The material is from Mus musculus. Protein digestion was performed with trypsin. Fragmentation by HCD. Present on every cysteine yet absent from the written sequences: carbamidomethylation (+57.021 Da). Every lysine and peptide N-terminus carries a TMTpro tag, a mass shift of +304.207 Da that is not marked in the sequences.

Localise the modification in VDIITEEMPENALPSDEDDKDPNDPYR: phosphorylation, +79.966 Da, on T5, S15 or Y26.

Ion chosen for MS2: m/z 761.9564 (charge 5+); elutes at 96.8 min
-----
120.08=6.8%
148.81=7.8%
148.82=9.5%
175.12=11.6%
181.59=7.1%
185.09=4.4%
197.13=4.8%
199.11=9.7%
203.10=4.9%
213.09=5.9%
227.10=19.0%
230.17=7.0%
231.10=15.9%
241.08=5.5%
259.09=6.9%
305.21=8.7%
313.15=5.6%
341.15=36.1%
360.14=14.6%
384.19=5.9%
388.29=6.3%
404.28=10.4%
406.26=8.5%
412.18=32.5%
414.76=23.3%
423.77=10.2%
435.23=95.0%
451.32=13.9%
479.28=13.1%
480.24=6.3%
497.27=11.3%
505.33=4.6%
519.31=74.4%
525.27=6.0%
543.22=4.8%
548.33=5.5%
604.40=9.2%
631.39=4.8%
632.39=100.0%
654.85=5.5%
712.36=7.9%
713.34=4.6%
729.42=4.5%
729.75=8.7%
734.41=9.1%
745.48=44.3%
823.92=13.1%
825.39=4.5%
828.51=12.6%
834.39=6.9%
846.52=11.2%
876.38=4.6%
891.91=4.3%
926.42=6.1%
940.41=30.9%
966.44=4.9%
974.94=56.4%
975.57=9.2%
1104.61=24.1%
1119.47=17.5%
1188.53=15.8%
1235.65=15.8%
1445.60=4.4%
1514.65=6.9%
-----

The modification lies on S15, hence VDIITEEMPENALPS[Phospho]DEDDKDPNDPYR. b5 at 846.52, b7 at 1104.61 and b8 at 1235.65 can be matched with the modification on S15, but not with it on T5. Fits S15, not Y26: y3 at 435.23, y9^2 at 712.36 and y11^2 at 834.39.

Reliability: 99%
Peaks accounted for:
- 175.12: y1
- 185.09: DP-CO internal
- 199.11: PE-CO internal
- 203.10: TE-CO internal
- 213.09: DP internal
- 227.10: PE internal
- 231.10: TE internal
- 241.08: EE-H2O internal
- 259.09: EE internal
- 305.21: cleaved tag
- 341.15: PEN internal
- 360.14: TEE internal
- 404.28: b1
- 412.18: PENA internal
- 435.23: y3
- 519.31: b2
- 525.27: PENAL internal
- 548.33: DK internal
- 604.40: a3
- 632.39: b3
- 654.85: y8^2
- 712.36: y9^2
- 745.48: b4
- 825.39: y11-H2O^2
- 828.51: b5-H2O
- 834.39: y11^2
- 846.52: b5
- 876.38: y7
- 891.91: y12^2
- 926.42: y13-H3PO4^2
- 974.94: y14-H3PO4^2
- 975.57: b6
- 1104.61: b7
- 1235.65: b8